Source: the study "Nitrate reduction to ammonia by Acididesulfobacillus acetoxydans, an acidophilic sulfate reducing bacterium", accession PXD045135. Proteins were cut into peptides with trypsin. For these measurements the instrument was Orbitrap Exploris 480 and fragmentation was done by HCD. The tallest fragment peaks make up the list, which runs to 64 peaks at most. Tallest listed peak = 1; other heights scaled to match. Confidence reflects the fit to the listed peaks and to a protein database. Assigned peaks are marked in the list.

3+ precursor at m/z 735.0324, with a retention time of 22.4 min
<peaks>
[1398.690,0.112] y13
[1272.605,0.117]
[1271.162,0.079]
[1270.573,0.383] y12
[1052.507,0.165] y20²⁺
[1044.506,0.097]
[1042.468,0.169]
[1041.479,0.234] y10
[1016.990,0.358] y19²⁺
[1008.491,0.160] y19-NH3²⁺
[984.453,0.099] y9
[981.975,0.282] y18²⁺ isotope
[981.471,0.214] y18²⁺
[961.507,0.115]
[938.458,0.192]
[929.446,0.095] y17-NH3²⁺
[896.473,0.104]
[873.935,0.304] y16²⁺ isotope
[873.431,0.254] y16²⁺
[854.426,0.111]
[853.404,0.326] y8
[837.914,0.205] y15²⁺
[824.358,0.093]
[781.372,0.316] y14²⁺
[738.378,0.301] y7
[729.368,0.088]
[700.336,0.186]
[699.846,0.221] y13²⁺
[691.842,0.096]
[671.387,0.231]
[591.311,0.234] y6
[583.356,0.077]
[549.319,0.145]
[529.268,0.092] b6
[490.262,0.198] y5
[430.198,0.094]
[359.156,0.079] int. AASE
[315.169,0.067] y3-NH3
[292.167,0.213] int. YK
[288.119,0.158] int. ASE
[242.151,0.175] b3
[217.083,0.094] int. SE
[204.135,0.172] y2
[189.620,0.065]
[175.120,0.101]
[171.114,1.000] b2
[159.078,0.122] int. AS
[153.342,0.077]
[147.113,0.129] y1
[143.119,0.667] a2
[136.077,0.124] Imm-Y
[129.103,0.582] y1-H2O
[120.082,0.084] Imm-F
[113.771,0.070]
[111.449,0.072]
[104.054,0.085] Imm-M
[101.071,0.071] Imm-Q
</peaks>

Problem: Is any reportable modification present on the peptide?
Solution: No, none.

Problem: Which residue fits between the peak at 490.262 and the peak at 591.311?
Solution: It works out to 101.049, which fits threonine (T) (residue mass 101.048).

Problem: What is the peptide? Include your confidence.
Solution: VAASEALYKTQGMDFTSAQGK
Estimated confidence: 99%
Runners-up: -